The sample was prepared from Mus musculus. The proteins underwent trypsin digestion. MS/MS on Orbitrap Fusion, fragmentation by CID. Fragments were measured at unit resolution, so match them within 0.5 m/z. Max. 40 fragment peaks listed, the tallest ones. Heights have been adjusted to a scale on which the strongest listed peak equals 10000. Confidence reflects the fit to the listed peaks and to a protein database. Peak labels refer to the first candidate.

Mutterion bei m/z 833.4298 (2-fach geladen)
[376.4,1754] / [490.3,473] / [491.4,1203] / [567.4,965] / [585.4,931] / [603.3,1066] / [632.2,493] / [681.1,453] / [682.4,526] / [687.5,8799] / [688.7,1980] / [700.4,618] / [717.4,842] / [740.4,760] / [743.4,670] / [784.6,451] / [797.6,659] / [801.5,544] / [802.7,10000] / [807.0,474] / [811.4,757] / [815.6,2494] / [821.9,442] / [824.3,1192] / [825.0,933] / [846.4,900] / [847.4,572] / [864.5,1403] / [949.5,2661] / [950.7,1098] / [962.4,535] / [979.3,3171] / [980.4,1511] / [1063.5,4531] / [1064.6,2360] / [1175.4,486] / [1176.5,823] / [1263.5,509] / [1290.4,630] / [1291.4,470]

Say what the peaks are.
y5 (802.7) | y4 (687.5) | y7 (1063.5) | b9 (979.3) | y6 (949.5) | y7 iso1 (1064.6) | y4 iso1 (688.7) | y1 (376.4) | b9 iso1 (980.4) | b8 (864.5) | y2 (491.4) | p-H2O^2 (824.3) | y6 iso1 (950.7) | b6 (603.3) | b6-H2O (585.4) | b8-H2O (846.4) | b7 (717.4) | y8 (1176.5) | y11^2 (740.4) | b12 (1290.4) | b7-NH3 (700.4) | b9-NH3 (962.4) | b11 (1175.4) | b5 (490.3) | b12 iso1 (1291.4)

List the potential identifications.
VSSESINFDPVDK[+229.1629]
Chance of being right: 99%

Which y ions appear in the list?
y1, y2, y4, y5, y6, y7, y8 and y11.